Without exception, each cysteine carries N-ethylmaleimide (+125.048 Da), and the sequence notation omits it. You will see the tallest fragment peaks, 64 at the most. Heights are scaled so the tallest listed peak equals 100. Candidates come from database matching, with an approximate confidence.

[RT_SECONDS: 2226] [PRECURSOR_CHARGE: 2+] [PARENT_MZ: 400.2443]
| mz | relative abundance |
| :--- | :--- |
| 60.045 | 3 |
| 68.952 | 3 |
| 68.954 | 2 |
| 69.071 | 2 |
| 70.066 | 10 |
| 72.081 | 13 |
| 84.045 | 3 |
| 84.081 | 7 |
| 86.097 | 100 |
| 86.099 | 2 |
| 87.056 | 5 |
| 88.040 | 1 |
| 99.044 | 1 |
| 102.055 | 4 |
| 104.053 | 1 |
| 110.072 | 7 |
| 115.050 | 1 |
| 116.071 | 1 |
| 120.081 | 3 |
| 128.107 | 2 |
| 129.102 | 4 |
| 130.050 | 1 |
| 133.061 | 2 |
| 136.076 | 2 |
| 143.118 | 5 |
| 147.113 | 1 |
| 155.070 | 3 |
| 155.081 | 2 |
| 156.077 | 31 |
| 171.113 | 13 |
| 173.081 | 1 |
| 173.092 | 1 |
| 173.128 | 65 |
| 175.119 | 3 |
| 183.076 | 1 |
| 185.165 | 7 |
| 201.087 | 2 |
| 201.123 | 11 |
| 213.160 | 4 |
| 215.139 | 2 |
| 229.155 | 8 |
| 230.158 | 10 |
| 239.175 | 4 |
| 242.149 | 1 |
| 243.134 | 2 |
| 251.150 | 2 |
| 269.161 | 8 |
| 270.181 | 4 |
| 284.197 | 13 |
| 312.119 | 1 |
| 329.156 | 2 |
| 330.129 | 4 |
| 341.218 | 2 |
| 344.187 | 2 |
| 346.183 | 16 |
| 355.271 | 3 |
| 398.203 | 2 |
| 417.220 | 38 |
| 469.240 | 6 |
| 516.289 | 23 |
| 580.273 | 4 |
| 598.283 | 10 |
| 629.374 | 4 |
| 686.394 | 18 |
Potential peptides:
- IGLVAGGGR (0.99)
Mods: none | Matched intensity: 52% | Cleavages seen: 6 of 8 | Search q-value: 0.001 | Species: Caenorhabditis elegans | Observed mass: 798.474 Da | Peptide ends: one end was not made by the enzyme
Annotation: 175.12 = y(1), 346.18 = y(4), 417.22 = y(5), 516.29 = y(6), 629.37 = y(7), 686.39 = y(8), 171.11 = b(2), 284.20 = b(3), 329.16 = y(4)-NH3, 143.12 = a(2), 87.06 = int(GG-CO), 115.05 = int(GG), 185.17 = int(LV-CO), 213.16 = int(LV), 270.18 = int(GLV), 341.22 = int(GLVA), 72.08 = immonium V, 86.10 = immonium L/I

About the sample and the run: The sample was taken from Caenorhabditis elegans. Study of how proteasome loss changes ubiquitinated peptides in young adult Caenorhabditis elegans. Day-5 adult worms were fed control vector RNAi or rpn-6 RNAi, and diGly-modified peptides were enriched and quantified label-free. Recorded for this sample: material: whole worms; genotype: wild type; time: day 5 of adulthood; extract: diGly (K-ε-GG) peptide enrichment; treatment: vector RNAi (control). Digestion protease: trypsin. Spectra from Q Exactive HF, fragmentation method HCD.